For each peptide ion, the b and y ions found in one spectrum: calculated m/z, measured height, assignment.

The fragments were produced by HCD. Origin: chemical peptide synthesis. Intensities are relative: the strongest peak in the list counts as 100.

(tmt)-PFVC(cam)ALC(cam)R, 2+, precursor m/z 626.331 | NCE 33
    MZ: 175.119, rel_int: 100, annotation: y1
    MZ: 335.150, rel_int: 12, annotation: y2
    MZ: 448.234, rel_int: 9, annotation: y3
    MZ: 474.291, rel_int: 41, annotation: b2
    MZ: 519.271, rel_int: 12, annotation: y4
    MZ: 573.360, rel_int: 52, annotation: b3
    MZ: 679.301, rel_int: 38, annotation: y5
    MZ: 733.390, rel_int: 33, annotation: b4
    MZ: 778.370, rel_int: 27, annotation: y6
    MZ: 804.428, rel_int: 84, annotation: b5
    MZ: 917.512, rel_int: 80, annotation: b6
    MZ: 925.438, rel_int: 25, annotation: y7
    MZ: 1077.542, rel_int: 33, annotation: b7

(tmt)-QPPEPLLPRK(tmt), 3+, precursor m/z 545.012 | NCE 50
    MZ: 315.218, rel_int: 4, annotation: y3^2
    MZ: 358.229, rel_int: 100, annotation: b1
    MZ: 371.760, rel_int: 2, annotation: y4^2
    MZ: 376.276, rel_int: 43, annotation: y1
    MZ: 428.303, rel_int: 1, annotation: y5^2
    MZ: 455.282, rel_int: 18, annotation: b2
    MZ: 476.829, rel_int: 22, annotation: y6^2
    MZ: 541.350, rel_int: 2, annotation: y7^2
    MZ: 589.877, rel_int: 9, annotation: y8^2
    MZ: 629.430, rel_int: 8, annotation: y3
    MZ: 638.403, rel_int: 3, annotation: y9^2
    MZ: 681.377, rel_int: 33, annotation: b4
    MZ: 742.514, rel_int: 3, annotation: y4
    MZ: 855.598, rel_int: 2, annotation: y5
    MZ: 891.514, rel_int: 1, annotation: b6
    MZ: 952.651, rel_int: 19, annotation: y6
    MZ: 1004.598, rel_int: 1, annotation: b7
    MZ: 1081.693, rel_int: 3, annotation: y7
    MZ: 1101.651, rel_int: 2, annotation: b8
    MZ: 1178.746, rel_int: 8, annotation: y8
    MZ: 1275.799, rel_int: 2, annotation: y9

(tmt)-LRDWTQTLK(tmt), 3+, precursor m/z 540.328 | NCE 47
    MZ: 245.184, rel_int: 1, annotation: y2^2
    MZ: 250.181, rel_int: 20, annotation: b2^2
    MZ: 307.695, rel_int: 69, annotation: b3^2
    MZ: 343.254, rel_int: 26, annotation: b1
    MZ: 376.276, rel_int: 100, annotation: y1
    MZ: 400.734, rel_int: 4, annotation: b4^2
    MZ: 451.258, rel_int: 6, annotation: b5^2
    MZ: 489.360, rel_int: 41, annotation: y2
    MZ: 499.355, rel_int: 8, annotation: b2
    MZ: 515.288, rel_int: 11, annotation: b6^2
    MZ: 565.811, rel_int: 6, annotation: b7^2
    MZ: 590.407, rel_int: 29, annotation: y3
    MZ: 614.382, rel_int: 10, annotation: b3
    MZ: 622.353, rel_int: 1, annotation: b8^2
    MZ: 718.466, rel_int: 7, annotation: y4
    MZ: 800.462, rel_int: 1, annotation: b4
    MZ: 819.514, rel_int: 4, annotation: y5
    MZ: 901.509, rel_int: 4, annotation: b5
    MZ: 1005.593, rel_int: 2, annotation: y6
    MZ: 1029.568, rel_int: 3, annotation: b6
    MZ: 1120.620, rel_int: 2, annotation: y7
    MZ: 1130.616, rel_int: 2, annotation: b7